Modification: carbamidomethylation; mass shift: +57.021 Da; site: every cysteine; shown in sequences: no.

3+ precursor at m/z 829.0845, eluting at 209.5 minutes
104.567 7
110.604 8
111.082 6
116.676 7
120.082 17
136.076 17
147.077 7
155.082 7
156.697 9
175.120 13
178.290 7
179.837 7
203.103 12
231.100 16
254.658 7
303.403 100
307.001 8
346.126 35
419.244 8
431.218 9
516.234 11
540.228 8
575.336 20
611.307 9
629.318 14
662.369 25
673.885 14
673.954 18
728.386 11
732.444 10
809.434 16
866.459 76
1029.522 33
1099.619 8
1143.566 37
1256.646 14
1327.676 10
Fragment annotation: 175.120: y1, 419.244: y3, 575.336: y5, 662.369: y6, 809.434: y7, 866.459: y8, 1143.566: y10, 1256.646: y11, 1327.676: y12, 231.100: b2, 346.126: b3, 516.234: b5, 629.318: b6, 728.386: b7, 1029.522: b10, 611.307: b6-H2O, 203.103: a2, 120.082: immonium F, 136.076: immonium Y
Top hit: TEDIGIVTAEEALNYGFSGVMLR (99%)
Modified residues: none
Calculated mass: 2484.2206 Da
Error: +4.4 ppm
Bond coverage: 15 of 22
Organism: Drosophila melanogaster
Precursor neutral mass: 2484.232 Da
Stretches of unproven order: T1-E2, I4-G5, T8-E10, N14-Y15, G19-V20, M21-L22

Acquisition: Sample species: Drosophila melanogaster. Enzyme: trypsin. Fragmentation type: HCD.